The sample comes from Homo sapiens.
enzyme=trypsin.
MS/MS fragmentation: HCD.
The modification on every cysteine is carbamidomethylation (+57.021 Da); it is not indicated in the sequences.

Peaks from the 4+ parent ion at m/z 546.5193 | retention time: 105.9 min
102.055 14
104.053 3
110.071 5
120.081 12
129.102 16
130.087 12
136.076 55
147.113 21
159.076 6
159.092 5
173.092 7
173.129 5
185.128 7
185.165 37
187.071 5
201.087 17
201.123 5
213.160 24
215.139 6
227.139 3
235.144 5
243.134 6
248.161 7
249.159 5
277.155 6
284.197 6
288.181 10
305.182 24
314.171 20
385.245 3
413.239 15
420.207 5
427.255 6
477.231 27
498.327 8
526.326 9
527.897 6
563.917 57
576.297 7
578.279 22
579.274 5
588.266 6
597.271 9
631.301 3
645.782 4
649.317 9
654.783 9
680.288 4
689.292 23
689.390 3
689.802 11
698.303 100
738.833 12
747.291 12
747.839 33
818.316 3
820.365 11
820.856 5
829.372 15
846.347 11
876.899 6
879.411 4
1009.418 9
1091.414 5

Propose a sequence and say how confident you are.
- VLAELYVSDREGSDATGDGTK (99%)

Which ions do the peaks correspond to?
- y(1), 147.113
- y(2), 248.161
- y(3), 305.182
- y(4), 420.207
- y(5), 477.231
- y(6), 578.279
- y(7), 649.317
- y(12)²⁺, 597.271
- y(13)²⁺, 654.783
- y(14)²⁺, 698.303
- y(15)²⁺, 747.839
- y(16)²⁺, 829.372
- b(2), 213.160
- b(3), 284.197
- b(4), 413.239
- b(5), 526.326
- b(6), 689.390
- y(1)-H2O, 129.102
- y(1)-NH3, 130.087
- y(7)-H2O, 631.301
- y(12)-H2O²⁺, 588.266
- y(13)-H2O²⁺, 645.782
- y(14)-H2O²⁺, 689.292
- y(15)-H2O²⁺, 738.833
- y(16)-H2O²⁺, 820.365
- y(16)-NH3²⁺, 820.856
- y(17)-H2O²⁺, 876.899
- a(2), 185.165
- a(4), 385.245
- a(5), 498.327
- int. TG, 159.076
- int. AT, 173.092
- int. LA, 185.128
- int. EG, 187.071
- int. AE, 201.087
- int. EL-CO, 215.139
- int. EL, 243.134
- int. LY-CO, 249.159
- int. LY, 277.155
- int. LAE, 314.171
- int. LAEL, 427.255
- imm. E, 102.055
- imm. Y, 136.076

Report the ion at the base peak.
At m/z 698.303: y(14)²⁺, corresponding to the last 14 residues (SDREGSDATGDGTK), charge 2+.

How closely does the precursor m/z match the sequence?
We calculate m/z 546.5170, so the error is +4.2 ppm.

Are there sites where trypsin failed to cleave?
1; cleavage was missed after R10.